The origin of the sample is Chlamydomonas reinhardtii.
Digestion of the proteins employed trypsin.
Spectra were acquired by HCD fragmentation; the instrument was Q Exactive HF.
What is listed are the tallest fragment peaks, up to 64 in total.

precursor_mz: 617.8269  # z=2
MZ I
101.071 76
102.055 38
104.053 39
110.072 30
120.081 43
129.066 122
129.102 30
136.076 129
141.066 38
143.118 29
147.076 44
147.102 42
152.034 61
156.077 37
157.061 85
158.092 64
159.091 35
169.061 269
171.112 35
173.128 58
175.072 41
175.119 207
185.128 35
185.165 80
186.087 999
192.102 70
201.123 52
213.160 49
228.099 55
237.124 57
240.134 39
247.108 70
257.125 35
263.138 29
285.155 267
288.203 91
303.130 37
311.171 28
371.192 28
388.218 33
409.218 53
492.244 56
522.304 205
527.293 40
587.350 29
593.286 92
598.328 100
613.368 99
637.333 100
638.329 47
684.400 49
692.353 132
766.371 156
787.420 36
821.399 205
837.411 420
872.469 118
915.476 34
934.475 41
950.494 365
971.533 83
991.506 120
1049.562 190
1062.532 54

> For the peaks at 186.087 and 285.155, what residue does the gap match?
The spacing of 99.068 matches valine (V), whose residue mass is 99.068.

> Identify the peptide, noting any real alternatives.
- GQVLAEDLSFR (confidence 0.99)

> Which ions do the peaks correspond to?
ion	m/z
y1 +R	175.12
y3 +SF	409.22
y4 +L	522.30
y5 +D	637.33
y6 +E	766.37
y7 +A	837.41
y8 +L	950.49
y9 +V	1049.56
b2 +GQ	186.09
b3 +V	285.16
b2-NH3	169.06
a2	158.09
internal LS-CO	173.13
internal LA	185.13
internal VL-CO	185.17
internal LS	201.12
internal VL	213.16
imm. Q	101.07
imm. E	102.06
imm. F	120.08
Another precursor seems to contribute: YTVGMAPVELR (2+, m/z 618.33): y2 288.20, y5 613.37, y6 684.40, y8 872.47, y9 971.53